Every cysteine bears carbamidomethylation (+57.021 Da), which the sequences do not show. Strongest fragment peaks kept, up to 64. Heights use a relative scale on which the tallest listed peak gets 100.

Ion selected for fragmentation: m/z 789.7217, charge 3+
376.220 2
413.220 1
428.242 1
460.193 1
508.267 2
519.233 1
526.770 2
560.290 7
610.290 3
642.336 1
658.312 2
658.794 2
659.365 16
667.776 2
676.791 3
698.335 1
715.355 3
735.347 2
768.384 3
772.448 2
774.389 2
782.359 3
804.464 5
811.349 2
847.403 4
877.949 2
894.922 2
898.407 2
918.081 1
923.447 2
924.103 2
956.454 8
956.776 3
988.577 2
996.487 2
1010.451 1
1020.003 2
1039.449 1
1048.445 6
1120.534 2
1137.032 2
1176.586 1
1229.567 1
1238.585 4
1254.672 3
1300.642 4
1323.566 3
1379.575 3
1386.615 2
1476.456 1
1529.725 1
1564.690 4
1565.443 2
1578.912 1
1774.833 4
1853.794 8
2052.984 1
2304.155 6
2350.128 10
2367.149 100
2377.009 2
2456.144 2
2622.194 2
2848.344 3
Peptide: KGETFSCM(+15.99)VGHEALPLAFTQK (confidence 90%)
Mods: oxidation on M8; Formula: C104H163N27O32S2; Calculated mass: 2366.1399 Da; Bond coverage: 5 of 20; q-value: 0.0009
Peak annotations: parent (2367.149), y7 (804.464), y11 (1254.672), b14^2+ (782.359), b12 (1379.575), y3 (376.220), b18^2+ (996.487), b13-64 (1386.615), y9 (988.577), y18 (2052.984)

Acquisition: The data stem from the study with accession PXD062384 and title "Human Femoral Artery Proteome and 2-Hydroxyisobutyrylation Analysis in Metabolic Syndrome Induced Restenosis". Taxonomy: Homo sapiens. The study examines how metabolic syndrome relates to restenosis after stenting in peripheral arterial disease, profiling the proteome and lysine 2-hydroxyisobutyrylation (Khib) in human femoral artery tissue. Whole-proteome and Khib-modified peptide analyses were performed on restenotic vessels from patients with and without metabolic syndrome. Cleaved with trypsin. Acquisition instrument: timsTOF Pro. Note that fragments of known charge are reported as if singly charged.